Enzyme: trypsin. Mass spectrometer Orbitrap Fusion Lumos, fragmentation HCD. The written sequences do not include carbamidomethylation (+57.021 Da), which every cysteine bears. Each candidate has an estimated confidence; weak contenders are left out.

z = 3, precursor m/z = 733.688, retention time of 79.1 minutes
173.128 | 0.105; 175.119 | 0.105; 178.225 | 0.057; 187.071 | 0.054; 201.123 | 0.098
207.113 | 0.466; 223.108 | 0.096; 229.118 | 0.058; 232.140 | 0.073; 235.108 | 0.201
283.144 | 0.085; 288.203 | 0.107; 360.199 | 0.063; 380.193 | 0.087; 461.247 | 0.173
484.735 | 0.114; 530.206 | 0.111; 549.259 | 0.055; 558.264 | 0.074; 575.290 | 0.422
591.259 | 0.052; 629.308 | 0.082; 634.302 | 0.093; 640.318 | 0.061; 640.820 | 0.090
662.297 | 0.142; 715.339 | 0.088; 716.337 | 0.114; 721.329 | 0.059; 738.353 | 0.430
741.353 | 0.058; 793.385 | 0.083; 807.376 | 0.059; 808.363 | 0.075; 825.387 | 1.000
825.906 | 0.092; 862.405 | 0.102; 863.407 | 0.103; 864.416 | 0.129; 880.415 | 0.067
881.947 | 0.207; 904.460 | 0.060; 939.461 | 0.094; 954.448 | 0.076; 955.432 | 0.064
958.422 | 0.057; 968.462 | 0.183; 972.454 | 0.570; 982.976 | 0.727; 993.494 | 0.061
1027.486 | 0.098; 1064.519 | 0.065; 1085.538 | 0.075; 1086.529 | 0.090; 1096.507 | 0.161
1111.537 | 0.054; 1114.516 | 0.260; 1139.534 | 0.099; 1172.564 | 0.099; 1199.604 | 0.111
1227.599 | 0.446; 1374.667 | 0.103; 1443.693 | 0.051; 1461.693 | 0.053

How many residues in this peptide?
It has 19 residues.

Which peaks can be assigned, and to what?
175.12: y(1)
232.14: y(2)
360.20: y(3)
461.25: y(4)
575.29: y(5)
738.35: y(6)
825.39: y(7)
972.45: y(8)
1085.54: y(9)
1172.56: y(10)
881.95: y(15)^2
939.46: y(16)^2
982.98: y(17)^2
235.11: b(2)
793.39: b(7)
864.42: b(8)
1027.49: b(9)
1114.52: b(10)
1227.60: b(11)
1374.67: b(12)
1461.69: b(13)
558.26: y(5)-17
721.33: y(6)-17
807.38: y(7)-18
808.36: y(7)-17
954.45: y(8)-18
955.43: y(8)-17
1096.51: b(10)-18
1443.69: b(13)-18
207.11: a(2)
1199.60: a(11)
173.13: internal-LS-28
201.12: internal-LS
229.12: internal-DL

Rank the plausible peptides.
1. AYSDLSRAYSLFSYNTQGR (0.99)

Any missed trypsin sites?
1: after R7.

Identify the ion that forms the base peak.
The signal at m/z 825.387 is annotated y(7): the last 7 residues (SYNTQGR), charge 1+.

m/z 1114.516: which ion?
m/z 1114.516 is due to b(10), that is, the first 10 residues (AYSDLSRAYS), charge 1+.